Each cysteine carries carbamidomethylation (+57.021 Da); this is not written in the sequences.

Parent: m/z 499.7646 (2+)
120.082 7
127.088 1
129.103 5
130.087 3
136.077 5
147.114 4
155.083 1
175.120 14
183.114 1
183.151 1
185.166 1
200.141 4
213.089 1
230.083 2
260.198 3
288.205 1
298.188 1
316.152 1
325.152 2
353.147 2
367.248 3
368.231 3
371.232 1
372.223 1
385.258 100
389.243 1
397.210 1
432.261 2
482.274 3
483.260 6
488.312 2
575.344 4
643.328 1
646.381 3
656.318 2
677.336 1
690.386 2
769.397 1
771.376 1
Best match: (-17.03)-QSGPASVEIK
Assignment confidence: 90%
Chemical formula: C43H71N11O16
Error: +6.6 ppm
Intensity explained: 16%
Bonds covered: 7 of 9
Neutral mass: 997.515 Da
Annotation:
ion	m/z
y1-H2O	129.10
y1	147.11
y5	575.34
y1-NH3	130.09
y2	260.20
y6	646.38
a4	325.15
b4	353.15
y4	488.31
y7²⁺	372.22
y3-H2O	371.23
y3	389.24

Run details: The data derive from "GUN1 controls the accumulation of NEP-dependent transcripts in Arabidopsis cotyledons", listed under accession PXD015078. Material from Arabidopsis thaliana was analysed. The proteins underwent trypsin digestion. Measured on Q Exactive.